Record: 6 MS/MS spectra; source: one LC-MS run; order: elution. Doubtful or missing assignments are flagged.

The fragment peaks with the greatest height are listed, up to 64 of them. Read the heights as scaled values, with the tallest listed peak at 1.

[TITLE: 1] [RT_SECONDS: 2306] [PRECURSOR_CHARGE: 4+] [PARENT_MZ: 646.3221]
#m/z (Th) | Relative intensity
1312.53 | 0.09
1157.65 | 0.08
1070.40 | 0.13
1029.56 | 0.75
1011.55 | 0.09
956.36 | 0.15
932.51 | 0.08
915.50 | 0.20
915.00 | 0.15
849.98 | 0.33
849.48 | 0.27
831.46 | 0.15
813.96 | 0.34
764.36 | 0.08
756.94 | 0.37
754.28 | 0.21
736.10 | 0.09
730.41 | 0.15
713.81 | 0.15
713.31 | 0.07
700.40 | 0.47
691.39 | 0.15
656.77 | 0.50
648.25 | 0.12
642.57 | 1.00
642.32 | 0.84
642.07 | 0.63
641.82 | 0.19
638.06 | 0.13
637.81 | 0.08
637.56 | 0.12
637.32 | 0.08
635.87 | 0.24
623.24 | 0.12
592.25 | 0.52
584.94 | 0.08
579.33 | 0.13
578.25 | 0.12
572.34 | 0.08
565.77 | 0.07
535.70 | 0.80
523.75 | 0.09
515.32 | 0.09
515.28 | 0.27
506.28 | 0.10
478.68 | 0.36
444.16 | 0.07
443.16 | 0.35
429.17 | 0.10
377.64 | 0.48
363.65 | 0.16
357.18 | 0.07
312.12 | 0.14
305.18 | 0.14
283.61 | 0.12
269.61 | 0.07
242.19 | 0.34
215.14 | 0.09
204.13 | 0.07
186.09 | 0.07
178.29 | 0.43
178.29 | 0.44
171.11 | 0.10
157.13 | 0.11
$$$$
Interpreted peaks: 204.13 y2 +GK | 305.18 y3 +T | 515.32 y5 +PL | 572.34 y6 +G | 730.41 y8 +GT | 831.46 y9 +T | 932.51 y10 +T | 1029.56 y11 +P | 515.28 y11^2 | 1157.65 y12 +K | 579.33 y12^2 | 635.87 y13^2 +I | 700.40 y14^2 +E | 756.94 y15^2 +I | 813.96 y16^2 +N | 849.48 y17^2 +A | 915.00 y18^2 +M | 283.61 b4^2 | 623.24 b5 +G | 312.12 b5^2 | 754.28 b6 +M | 377.64 b6^2 | 443.16 b7^2 +M | 956.36 b8 +A | 478.68 b8^2 | 1070.40 b9 +N | 535.70 b9^2 | 592.25 b10^2 +I | 1312.53 b11 +E | 656.77 b11^2 | 713.31 b12^2 +I | 1011.55 y11-18 | 506.28 y11-18^2 | 691.39 y14-18^2 | 648.25 b11-17^2 | 641.82 parent-18^4 | 642.07 parent-17^4 | 186.09 internal-AN | 215.14 internal-LT | 242.19 internal-IK | 357.18 internal-NIE | 642.32 parent-17^4+i | 642.57 parent-17^4+2i | 849.98 y17^2+i | 915.50 y18^2+i
Leading candidate: C[Pyro-carbamidomethyl]REHGMMANIEIKPTTGTGPLTGK
Posterior probability: 70%

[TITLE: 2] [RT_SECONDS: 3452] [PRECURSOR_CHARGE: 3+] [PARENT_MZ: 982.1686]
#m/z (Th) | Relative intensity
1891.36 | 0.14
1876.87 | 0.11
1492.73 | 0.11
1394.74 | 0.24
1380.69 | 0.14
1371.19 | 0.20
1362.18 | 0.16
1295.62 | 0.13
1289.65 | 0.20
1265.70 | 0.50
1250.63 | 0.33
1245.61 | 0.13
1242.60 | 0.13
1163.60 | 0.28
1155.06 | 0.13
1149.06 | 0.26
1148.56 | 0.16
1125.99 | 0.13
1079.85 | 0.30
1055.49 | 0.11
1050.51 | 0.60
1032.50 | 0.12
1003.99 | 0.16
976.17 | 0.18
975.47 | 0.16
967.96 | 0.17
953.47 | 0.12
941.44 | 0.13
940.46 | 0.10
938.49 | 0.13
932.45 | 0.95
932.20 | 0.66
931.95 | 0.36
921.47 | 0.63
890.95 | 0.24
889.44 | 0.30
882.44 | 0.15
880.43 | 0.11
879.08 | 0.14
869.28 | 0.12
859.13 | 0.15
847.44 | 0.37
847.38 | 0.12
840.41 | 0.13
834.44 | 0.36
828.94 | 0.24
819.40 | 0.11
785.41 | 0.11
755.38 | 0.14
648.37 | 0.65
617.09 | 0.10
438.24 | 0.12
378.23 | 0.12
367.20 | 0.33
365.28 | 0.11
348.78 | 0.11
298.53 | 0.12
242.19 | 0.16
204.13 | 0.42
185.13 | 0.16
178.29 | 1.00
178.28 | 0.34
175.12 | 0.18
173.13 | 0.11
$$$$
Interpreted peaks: 204.13 y2 +GK | 367.20 y3 +Y | 438.24 y4 +A | 648.37 y6 +PL | 834.44 y8 +GE | 921.47 y9 +S | 1050.51 y10 +E | 1163.60 y11 +L | 1250.63 y12 +S | 1492.73 y14 +NQ | 889.44 y17^2 +VEG | 1245.61 y23^2 | 185.13 b2 +AI | 1265.70 b12 | 1394.74 b13 +E | 847.44 b16^2 +GNQ | 890.95 b17^2 +S | 1148.56 b22^2 | 1032.50 y10-18 | 880.43 y17-18^2 | 1371.19 y26-18^2 | 882.44 b17-17^2 | 938.49 b18-18^2 | 1362.18 b26-17^2 | 976.17 parent-17^3 | 1149.06 b22^2+i
Leading candidate: AIIGVM[Oxidation]VESHLVEGNQSLESGEPLAYGK via the M+1 peak
Posterior probability: 98%
Calculated mass: 2942.4695 Da
Species: Escherichia coli

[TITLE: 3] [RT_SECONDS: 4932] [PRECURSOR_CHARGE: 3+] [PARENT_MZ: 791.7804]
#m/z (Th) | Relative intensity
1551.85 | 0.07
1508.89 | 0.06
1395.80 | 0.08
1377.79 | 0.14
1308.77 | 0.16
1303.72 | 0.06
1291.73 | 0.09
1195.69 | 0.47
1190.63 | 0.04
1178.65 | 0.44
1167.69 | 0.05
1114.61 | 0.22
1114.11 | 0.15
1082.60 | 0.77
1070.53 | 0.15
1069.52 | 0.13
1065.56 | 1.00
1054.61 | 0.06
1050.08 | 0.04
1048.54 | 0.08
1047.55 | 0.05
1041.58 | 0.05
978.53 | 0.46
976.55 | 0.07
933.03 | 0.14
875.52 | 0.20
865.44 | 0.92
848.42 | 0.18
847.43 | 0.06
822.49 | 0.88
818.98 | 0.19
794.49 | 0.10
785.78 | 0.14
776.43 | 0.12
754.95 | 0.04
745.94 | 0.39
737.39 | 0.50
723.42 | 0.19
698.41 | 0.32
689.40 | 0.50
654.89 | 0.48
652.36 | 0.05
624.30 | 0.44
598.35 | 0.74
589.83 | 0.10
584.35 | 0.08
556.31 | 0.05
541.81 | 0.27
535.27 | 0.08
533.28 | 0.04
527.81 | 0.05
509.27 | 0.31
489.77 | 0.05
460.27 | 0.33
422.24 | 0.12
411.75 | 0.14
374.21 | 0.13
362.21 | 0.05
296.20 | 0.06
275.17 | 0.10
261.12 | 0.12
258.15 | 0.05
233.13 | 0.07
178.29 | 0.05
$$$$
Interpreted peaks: none
Leading candidate: unidentified

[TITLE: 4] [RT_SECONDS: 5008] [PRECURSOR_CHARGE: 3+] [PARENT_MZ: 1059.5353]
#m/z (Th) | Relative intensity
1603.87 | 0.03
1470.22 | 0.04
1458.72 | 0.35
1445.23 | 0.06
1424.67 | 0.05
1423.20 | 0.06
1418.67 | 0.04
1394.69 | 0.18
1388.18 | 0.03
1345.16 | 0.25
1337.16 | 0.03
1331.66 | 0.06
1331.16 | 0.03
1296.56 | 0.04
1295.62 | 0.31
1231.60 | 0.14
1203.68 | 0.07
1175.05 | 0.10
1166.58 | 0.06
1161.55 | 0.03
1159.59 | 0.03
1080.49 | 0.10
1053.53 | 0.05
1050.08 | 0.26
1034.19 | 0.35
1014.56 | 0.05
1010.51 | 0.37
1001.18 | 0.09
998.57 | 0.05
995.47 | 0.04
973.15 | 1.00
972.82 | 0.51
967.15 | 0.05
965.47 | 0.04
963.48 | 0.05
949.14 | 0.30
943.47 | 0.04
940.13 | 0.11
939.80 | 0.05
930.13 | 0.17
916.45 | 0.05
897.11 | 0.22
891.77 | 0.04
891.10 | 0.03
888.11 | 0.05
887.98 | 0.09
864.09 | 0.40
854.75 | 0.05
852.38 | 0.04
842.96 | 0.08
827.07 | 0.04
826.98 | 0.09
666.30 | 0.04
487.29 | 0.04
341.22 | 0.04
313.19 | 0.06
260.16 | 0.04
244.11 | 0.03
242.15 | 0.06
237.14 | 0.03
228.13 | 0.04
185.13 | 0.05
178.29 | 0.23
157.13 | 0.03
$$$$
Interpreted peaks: 260.16 y3 +IAG | 487.29 y6 +VGA | 244.11 b2 +GW | 666.30 b6 | 852.38 b7 +W | 965.47 b8 +L | 1080.49 b9 +D | 1296.56 b11 +SE | 1424.67 b12 +K | 1175.05 b20^2 | 1231.60 b21^2 +L | 1295.62 b22^2 +Q | 1345.16 b23^2 +V | 1394.69 b24^2 +V | 1423.20 b25^2 +G | 1458.72 b26^2 +A | 242.15 y3-18 | 313.19 y4-18 | 1053.53 parent-17^3 | 228.13 internal-VGA | 341.22 internal-VLQ
Leading candidate: GWEGVHWLDSEKPEQARDEVLQVVGAIAG via the M+1 peak
Posterior probability: 99%
Calculated mass: 3174.5734 Da
Species: Escherichia coli

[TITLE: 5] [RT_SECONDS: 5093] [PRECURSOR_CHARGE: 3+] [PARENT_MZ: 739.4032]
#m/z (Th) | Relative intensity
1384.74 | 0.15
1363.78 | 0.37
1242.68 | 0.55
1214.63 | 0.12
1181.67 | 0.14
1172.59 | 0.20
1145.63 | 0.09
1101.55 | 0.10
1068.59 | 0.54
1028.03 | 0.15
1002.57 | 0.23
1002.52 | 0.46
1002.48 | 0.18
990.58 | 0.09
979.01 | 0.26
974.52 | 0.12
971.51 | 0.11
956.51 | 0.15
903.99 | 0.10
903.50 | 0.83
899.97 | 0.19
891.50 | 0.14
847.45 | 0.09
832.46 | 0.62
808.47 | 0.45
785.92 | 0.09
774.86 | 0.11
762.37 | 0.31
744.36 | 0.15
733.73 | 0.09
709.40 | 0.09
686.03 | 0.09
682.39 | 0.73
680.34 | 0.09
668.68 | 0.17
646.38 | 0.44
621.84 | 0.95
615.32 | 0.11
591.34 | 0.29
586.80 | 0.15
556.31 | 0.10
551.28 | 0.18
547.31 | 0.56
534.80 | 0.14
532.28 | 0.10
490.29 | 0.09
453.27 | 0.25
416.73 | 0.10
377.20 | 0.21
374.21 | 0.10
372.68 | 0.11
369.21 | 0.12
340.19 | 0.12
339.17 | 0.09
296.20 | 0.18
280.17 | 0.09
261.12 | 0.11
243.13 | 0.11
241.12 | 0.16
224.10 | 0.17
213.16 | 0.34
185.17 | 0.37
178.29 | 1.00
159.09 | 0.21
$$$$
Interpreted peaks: 377.20 y3 +TEK | 490.29 y4 +L | 547.31 y5 +G | 646.38 y6 +V | 832.46 y7 +W | 416.73 y7^2 | 903.50 y8 +A | 1002.57 y9 +V | 1145.63 y10 +E[Methyl] | 1242.68 y11 +P | 621.84 y11^2 | 1002.52 y18^2 | 668.68 y18^3 | 213.16 b2 +VI | 974.52 b9 | 1214.63 b11 +PE[Methyl] | 1384.74 b13 +VA | 956.51 b9-18 | 185.17 a2 | 733.73 parent-17^3 | 241.12 internal-PE[Methyl] | 243.13 internal-E[Methyl]V | 340.19 internal-PE[Methyl]V | 369.21 internal-PSIA | 532.28 internal-PSIAY | 159.09 W immonium
Leading candidate: VIPSIAYTEPE[Methyl]VAWVGLTEK
Posterior probability: 90%
Calculated mass: 2215.1776 Da
Species: Escherichia coli

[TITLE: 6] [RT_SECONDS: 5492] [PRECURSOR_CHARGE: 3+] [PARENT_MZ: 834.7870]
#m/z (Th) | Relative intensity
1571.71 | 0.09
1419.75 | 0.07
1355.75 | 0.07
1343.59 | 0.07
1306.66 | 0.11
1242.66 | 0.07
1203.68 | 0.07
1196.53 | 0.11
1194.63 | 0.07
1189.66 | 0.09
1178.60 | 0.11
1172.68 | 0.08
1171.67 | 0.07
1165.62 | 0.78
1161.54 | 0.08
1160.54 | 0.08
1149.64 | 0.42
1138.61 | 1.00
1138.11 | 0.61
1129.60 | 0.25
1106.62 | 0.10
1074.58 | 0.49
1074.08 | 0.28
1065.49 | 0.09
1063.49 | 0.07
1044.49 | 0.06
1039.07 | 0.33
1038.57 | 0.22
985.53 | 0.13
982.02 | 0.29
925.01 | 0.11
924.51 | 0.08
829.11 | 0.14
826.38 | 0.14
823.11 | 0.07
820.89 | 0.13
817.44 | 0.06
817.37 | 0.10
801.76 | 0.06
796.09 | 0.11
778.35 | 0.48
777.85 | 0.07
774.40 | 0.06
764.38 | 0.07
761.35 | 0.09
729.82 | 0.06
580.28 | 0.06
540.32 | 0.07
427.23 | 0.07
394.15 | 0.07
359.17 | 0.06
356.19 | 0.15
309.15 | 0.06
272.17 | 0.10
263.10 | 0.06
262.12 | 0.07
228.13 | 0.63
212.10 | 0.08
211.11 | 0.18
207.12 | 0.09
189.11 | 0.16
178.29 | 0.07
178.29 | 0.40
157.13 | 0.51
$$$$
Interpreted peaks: 1178.60 y9 | 1306.66 y10 +Q | 1419.75 y11 +L | 817.44 y13^2 +TL | 924.51 y15^2 +TI | 982.02 y16^2 +D | 1038.57 y17^2 +I | 1074.08 y18^2 +A | 1138.11 y19^2 +Q | 801.76 y20^3 +Q | 228.13 b2 +VQ | 356.19 b3 +Q | 427.23 b4 +A | 540.32 b5 +I | 1242.66 y10-64 | 1355.75 y11-64 | 1129.60 y19-17^2 | 211.11 b2-17 | 829.11 parent-17^3 | 925.01 y15^2+i | 1039.07 y17^2+i | 1074.58 y18^2+i | 1138.61 y19^2+i
Leading candidate: VQQAIDTITLLQM[Oxidation]E[Methyl]IEELKEK
Posterior probability: 10%
Alternatives: VQQAIDTITLLQM[Oxidation]EIE[Methyl]ELKEK [10%]; VQQAIDTITLLQM[Oxidation]EIEE[Methyl]LKEK [10%]; VQQAIDTITLLQM[Oxidation]EIEELKE[Methyl]K [10%]

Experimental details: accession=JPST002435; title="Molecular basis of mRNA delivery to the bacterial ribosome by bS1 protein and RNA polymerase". Source species: Escherichia coli. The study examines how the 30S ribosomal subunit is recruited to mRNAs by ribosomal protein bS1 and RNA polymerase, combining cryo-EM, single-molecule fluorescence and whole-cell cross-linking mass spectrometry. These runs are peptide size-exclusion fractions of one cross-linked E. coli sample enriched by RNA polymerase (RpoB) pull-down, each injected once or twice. Sample details: fraction: peptide SEC fraction 7. The peptides result from digestion with trypsin. MS/MS on Orbitrap Fusion Lumos, fragmentation by HCD.